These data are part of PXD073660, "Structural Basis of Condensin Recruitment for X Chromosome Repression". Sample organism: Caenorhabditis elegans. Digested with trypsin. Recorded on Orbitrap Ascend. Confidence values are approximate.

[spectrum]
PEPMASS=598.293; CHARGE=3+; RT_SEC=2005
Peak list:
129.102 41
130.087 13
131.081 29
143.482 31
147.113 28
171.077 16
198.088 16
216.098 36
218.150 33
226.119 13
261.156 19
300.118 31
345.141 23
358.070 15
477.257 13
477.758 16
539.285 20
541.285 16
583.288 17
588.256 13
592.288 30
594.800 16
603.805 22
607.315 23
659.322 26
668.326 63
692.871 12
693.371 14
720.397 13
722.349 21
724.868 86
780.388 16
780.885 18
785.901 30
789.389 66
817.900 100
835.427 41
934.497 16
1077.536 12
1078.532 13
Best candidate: (cam)-TGELEENKDIM(ox)LEAK (80%); or something else (20%)
Neutral mass: 1791.857 Da
Fragment matches:
y14^2: 817.900
y12^2: 724.868
y13^2: 789.389
y11^2: 668.326
y7: 835.427
y1-H2O: 129.102
b2: 216.098
y2: 218.150
precursor-H2O^3: 592.288
y14-CH4SO^2: 785.901
a1: 131.081
y1: 147.113
y11-H2O^2: 659.322
b3: 345.141
y5: 607.315
y10^2: 603.805
y9^2: 539.285
y13-H2O^2 M+1: 780.885
y10-H2O^2: 594.800
y13-H2O^2: 780.388
b2-H2O: 198.088
y12-CH4SO^2 M+1: 693.371
y1-NH3: 130.087
y6: 720.397
y12-CH4SO^2: 692.871